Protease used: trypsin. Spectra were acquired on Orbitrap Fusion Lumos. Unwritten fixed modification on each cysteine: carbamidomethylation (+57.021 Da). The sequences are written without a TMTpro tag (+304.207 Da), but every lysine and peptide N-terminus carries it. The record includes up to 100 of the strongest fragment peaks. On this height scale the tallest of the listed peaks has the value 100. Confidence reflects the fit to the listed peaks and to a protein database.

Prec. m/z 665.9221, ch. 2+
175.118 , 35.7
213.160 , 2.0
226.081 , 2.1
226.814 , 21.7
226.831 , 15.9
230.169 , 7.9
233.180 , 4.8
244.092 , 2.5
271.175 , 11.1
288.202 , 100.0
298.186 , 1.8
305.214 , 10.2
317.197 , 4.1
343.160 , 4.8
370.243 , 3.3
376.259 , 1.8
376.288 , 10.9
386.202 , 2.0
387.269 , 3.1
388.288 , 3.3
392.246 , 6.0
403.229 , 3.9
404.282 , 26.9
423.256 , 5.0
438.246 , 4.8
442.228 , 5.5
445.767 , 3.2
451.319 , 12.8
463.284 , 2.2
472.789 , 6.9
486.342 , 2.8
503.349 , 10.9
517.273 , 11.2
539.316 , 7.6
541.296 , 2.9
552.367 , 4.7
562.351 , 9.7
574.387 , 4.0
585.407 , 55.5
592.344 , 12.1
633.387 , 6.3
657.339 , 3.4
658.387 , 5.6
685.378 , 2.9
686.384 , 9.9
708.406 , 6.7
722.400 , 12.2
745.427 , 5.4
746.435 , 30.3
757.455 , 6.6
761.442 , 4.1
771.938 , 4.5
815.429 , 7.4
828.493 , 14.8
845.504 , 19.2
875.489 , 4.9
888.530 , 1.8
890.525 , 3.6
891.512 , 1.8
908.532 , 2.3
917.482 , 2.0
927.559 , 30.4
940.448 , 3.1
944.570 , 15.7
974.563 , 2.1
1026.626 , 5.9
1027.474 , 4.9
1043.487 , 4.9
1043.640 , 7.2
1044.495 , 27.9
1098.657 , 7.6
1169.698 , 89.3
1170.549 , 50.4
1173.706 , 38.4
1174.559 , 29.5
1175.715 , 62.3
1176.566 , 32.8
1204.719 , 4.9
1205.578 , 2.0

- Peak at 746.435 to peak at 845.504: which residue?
  Peak-to-peak difference 99.069; matches valine (V), residue mass 99.068.

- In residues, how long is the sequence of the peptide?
  Residues: 10.

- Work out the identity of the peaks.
  * 175.118 = y1
* 244.092 = int(AGD)
* 271.175 = y2-NH3
* 288.202 = y2
* 305.214 = intact tag
* 343.160 = int(VAGD)
* 370.243 = y3-NH3
* 376.288 = a1
* 387.269 = y3
* 404.282 = b1
* 486.342 = y4
* 503.349 = b2
* 574.387 = b3
* 585.407 = y5
* 746.435 = b5
* 757.455 = y7
* 828.493 = y8
* 845.504 = b6
* 927.559 = y9
* 944.570 = b7
* 1043.640 = b8

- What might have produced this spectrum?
  VVAGDVVVIR
Match probability: 99%
Probably mixed in: ASVAQNVILNETK [z=3] - y1 451.319, b2 463.284, y2 552.367, b3 562.351, b4 633.387, b5 761.442, b6 875.489, y5 908.532